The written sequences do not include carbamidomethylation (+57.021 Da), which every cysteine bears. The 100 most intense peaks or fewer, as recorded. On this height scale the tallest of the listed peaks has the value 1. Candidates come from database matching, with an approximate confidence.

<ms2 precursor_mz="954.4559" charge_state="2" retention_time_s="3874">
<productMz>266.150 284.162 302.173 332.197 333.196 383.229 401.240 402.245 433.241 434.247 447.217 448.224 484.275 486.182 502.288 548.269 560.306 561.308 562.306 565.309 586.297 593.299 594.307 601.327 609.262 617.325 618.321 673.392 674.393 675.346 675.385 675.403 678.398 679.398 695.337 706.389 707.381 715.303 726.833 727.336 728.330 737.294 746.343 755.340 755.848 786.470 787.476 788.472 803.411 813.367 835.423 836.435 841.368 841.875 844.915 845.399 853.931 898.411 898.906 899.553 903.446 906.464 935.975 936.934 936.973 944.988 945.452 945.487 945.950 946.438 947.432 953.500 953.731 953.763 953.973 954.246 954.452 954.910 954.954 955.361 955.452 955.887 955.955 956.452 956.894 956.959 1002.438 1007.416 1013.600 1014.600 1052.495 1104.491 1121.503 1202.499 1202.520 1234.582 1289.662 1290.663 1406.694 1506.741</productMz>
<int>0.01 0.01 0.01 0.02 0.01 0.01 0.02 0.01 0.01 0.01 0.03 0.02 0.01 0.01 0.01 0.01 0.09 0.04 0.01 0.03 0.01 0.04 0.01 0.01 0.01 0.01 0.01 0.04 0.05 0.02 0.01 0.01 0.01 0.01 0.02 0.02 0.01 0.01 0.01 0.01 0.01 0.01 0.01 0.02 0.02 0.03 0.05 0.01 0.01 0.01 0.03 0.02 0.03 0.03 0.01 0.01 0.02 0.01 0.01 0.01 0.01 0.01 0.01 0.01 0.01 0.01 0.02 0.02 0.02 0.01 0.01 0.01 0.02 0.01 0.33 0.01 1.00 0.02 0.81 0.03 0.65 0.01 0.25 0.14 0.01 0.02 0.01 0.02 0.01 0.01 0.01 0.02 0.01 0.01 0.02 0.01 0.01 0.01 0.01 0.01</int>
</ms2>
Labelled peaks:
y(4)+: 332.197
y(5)+ +T: 433.241
y(6)+ +D: 548.269
y(7)+ +F: 695.337
y(9)+ +FC: 1002.438
y(11)+ +EA: 1202.520
y(13)++ +HL: 726.833
y(14)++ +G: 755.340
y(16)++ +GN(deam): 841.368
b(6)+: 593.299
b(7)+ +L: 706.389
b(8)+ +E: 835.423
b(9)+ +A: 906.464
y(14)-H2O++: 746.343
a(6)+: 565.309
a(7)+: 678.398
precursor-H2O++: 945.452
precursor++: 954.452
b(6)+ M+1: 594.307
y(13)++ M+1: 727.336
y(14)++ M+1: 755.848
y(16)++ M+1: 841.875
precursor-H2O++ M+1: 945.950
precursor++ M+1: 954.954
precursor++ M+2: 955.452
precursor++ M+3: 955.955
Ranked matches:
* ILGN(deam)GHLEAFCFDTAGGK (98%)
Modified residues: deamidation on N4
Formula: C84H126N22O27S
Monoisotopic mass: 1906.8883 Da
Intensity explained: 66%
Neutral mass: 1906.897 Da

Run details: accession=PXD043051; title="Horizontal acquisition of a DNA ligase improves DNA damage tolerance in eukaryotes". Organism: Adineta vaga. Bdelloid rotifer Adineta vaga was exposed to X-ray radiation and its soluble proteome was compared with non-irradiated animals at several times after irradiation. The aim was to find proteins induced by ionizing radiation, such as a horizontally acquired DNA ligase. The sample: material: whole animal soluble protein extract. Peptides were produced with trypsin as the protease. The measurements were made on timsTOF Pro.